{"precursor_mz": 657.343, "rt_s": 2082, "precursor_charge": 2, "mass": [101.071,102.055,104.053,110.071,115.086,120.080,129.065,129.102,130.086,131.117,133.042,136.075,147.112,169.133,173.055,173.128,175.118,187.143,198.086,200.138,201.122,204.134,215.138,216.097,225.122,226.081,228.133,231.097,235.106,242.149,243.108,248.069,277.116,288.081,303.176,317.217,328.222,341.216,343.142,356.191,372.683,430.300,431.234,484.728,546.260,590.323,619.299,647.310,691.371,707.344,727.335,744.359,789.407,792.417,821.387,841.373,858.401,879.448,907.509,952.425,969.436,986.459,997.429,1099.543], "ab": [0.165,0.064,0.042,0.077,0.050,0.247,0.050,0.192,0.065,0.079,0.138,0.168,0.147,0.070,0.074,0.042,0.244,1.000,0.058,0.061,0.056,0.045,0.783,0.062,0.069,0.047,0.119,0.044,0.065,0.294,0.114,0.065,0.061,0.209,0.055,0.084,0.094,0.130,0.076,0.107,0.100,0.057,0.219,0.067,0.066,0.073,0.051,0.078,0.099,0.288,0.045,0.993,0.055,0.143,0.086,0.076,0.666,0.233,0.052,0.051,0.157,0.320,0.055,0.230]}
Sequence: TIIQNPTDQQR, confident, 99%
Theoretical neutral mass: 1312.6735 Da
Matched intensity: 59%
Bond coverage: 9 of 10
Observed mass: 1312.671 Da
Order not fixed by the main ion series: T1-I2
Peak labels:
101.071 → Imm-Q
175.118 → y1
187.143 → a2
215.138 → b2
242.149 → int(IQ)
243.108 → int(QN)
303.176 → y2
328.222 → b3
356.191 → int(IQN)
372.683 → y6++
431.234 → y3
484.728 → y8-H2O++
546.260 → y4
647.310 → y5
727.335 → y6-NH3
744.359 → y6
841.373 → y7-NH3
858.401 → y7
969.436 → y8-NH3
986.459 → y8
1099.543 → y9

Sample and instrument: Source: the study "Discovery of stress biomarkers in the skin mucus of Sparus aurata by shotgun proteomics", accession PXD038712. This one is from Sparus aurata. The sample: material: skin mucus; treatment: hypoxia. The peptides result from digestion with trypsin. Analysis was carried out on Q Exactive.